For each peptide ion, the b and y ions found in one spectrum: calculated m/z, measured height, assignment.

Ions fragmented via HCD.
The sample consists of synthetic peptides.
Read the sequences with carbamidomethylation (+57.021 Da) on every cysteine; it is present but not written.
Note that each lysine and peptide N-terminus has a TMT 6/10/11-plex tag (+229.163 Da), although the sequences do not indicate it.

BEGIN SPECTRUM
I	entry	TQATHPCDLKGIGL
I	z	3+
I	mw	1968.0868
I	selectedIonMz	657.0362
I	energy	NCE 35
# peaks
132.102 / 5 <y1> | 189.123 / 11 <y2> | 302.207 / 1 <y3> | 331.218 / 7 <b1> | 384.714 / 17 <b5^2> | 415.289 / 2 <y6^2> | 433.240 / 1 <b6^2> | 459.276 / 13 <b2> |
513.255 / 6 <b7^2> | 530.314 / 30 <b3> | 552.818 / 2 <y8^2> | 570.769 / 23 <b8^2> | 601.344 / 54 <y9^2> | 627.311 / 5 <b9^2> | 631.361 / 100 <b4> | 669.874 / 3 <y10^2> |
716.487 / 21 <y5> | 768.420 / 78 <b5> | 805.940 / 2 <b10^2> | 829.571 / 20 <y6> | 944.598 / 24 <y7> | 1104.628 / 20 <y8> | 1140.531 / 2 <b8> | 1201.681 / 50 <y9> |
1253.615 / 1 <b9> | 1338.740 / 1 <y10>
END SPECTRUM

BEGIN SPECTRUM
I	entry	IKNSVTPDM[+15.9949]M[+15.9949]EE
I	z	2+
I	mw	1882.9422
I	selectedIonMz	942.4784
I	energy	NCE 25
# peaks
343.254 / 11 <b1> | 424.138 / 13 <y3> | 551.355 / 16 <b6^2> | 571.174 / 23 <y4> | 657.395 / 90 <b8^2> | 700.512 / 7 <b2> | 730.913 / 28 <b9^2> | 771.355 / 5 <y11^2> |
783.254 / 100 <y6> | 804.430 / 28 <b10^2> | 814.555 / 8 <b3> | 868.952 / 48 <b11^2> | 884.301 / 38 <y7> | 1000.656 / 49 <b5> | 1101.703 / 88 <b6> | 1313.783 / 11 <b8>
END SPECTRUM

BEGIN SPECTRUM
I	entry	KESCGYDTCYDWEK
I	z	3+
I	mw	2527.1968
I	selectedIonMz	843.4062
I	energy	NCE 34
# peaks
294.218 / 2 <b1^2> | 358.739 / 10 <b2^2> | 376.276 / 38 <y1> | 402.255 / 5 <b3^2> | 482.270 / 9 <b4^2> | 505.318 / 31 <y2> | 510.781 / 14 <b5^2> | 587.428 / 5 <b1> |
592.313 / 9 <b6^2> | 649.826 / 100 <b7^2> | 691.398 / 52 <y3> | 700.350 / 21 <b8^2> | 716.471 / 5 <b2> | 780.365 / 20 <b9^2> | 806.425 / 35 <y4> | 861.897 / 5 <b10^2> |
919.411 / 44 <b11^2> | 963.533 / 1 <b4> | 969.488 / 22 <y5> | 1012.450 / 3 <b12^2> | 1020.555 / 3 <b5> | 1076.971 / 3 <b13^2> | 1129.519 / 10 <y6> | 1183.618 / 4 <b6> |
1230.566 / 13 <y7> | 1298.645 / 8 <b7> | 1345.593 / 5 <y8> | 1565.678 / 1 <y10> | 1837.814 / 2 <b11>
END SPECTRUM

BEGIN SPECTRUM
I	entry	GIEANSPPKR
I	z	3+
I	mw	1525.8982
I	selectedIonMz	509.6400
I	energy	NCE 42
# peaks
175.119 / 100 <y1> | 287.192 / 24 <b1> | 363.745 / 34 <y4^2> | 400.276 / 40 <b2> | 464.282 / 10 <y6^2> | 499.801 / 26 <y7^2> | 529.318 / 71 <b3> | 564.322 / 21 <y8^2> |
600.355 / 65 <b4> | 629.430 / 11 <y3> | 714.398 / 53 <b5> | 726.482 / 18 <y4> | 801.430 / 30 <b6> | 813.514 / 12 <y5> | 927.557 / 10 <y6> | 998.594 / 10 <y7>
END SPECTRUM

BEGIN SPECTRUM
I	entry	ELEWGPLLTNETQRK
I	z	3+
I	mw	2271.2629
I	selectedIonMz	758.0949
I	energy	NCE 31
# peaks
359.213 / 33 <b1> | 601.339 / 33 <b3> | 743.433 / 100 <y11^2> | 836.473 / 67 <y12^2> | 844.440 / 33 <b5> | 957.536 / 33 <y14^2>
END SPECTRUM